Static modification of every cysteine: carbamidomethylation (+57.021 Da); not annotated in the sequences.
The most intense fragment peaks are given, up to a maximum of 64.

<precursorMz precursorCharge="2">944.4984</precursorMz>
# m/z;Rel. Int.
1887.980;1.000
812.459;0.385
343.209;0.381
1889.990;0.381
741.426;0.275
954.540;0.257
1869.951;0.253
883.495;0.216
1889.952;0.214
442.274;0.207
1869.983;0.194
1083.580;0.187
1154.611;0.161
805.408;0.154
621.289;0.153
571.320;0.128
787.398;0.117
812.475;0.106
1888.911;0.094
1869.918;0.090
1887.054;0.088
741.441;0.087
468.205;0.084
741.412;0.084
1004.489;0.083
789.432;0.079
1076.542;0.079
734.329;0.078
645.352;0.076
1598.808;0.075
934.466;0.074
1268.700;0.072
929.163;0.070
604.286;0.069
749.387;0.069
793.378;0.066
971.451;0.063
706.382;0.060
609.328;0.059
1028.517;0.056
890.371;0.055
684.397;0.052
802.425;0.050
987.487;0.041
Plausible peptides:
#1 SLSFGELAEAAAGLEVPAR [firm]
Modifications: none | Chemical formula: C83H134N22O28 | Theoretical neutral mass: 1886.9738 Da | Mass error: +4.5 ppm | Share of listed intensity explained: 58% | Bonds covered: 11 of 18 | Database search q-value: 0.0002 | Measured neutral mass: 1886.982 Da
Marked peaks:
- y3, 343.21
- y4, 442.27
- y5, 571.32
- b6, 621.29
- y6, 684.40
- y7, 741.43
- b8-H2O, 787.40
- b8, 805.41
- y8, 812.46
- y9, 883.50
- b9, 934.47
- y10, 954.54
- b10-H2O, 987.49
- b11, 1076.54
- y11, 1083.58
- y12, 1154.61
- parent, 1887.98

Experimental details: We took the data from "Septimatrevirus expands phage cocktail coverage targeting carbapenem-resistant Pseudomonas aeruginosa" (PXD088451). Protein cleavage by trypsin. Instrument of acquisition: timsTOF HT.